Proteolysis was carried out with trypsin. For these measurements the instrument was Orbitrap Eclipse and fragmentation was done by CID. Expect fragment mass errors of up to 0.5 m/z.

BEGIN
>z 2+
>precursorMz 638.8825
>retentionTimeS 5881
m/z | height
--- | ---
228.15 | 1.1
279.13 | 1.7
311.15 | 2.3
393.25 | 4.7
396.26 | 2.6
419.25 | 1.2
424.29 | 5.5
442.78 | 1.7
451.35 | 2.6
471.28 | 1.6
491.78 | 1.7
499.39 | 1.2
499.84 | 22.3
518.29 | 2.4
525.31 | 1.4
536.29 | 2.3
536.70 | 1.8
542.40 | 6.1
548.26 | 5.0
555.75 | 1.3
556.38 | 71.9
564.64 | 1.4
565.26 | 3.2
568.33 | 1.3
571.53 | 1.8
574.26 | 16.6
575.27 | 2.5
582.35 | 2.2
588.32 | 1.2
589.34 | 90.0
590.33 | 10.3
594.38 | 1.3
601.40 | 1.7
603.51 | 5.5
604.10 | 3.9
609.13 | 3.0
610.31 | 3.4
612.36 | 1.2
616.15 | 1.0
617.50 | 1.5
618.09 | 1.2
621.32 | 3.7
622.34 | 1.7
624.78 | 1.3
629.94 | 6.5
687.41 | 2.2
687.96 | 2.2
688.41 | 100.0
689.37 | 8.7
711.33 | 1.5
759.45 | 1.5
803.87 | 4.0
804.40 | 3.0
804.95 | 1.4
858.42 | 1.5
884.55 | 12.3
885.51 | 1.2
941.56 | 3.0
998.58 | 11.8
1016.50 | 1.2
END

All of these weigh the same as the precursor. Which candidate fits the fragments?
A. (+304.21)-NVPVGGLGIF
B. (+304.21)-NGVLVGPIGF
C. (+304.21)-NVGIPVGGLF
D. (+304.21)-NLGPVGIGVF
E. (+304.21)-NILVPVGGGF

Candidate C: (+304.21)-NVGIPVGGLF. Matching b and y ions: 7 for A, 6 for B, 12 for C, 4 for D and 2 for E.

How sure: 99%
Explained peaks: y(4) (393.25); b(2) (518.29); y(6) (589.34); y(6) 13C (590.33); precursor-H2O++ (629.94); b(4) (688.41); b(4) 13C (689.37); b(6) (884.55); b(6) 13C (885.51); b(7) (941.56); b(8) (998.58)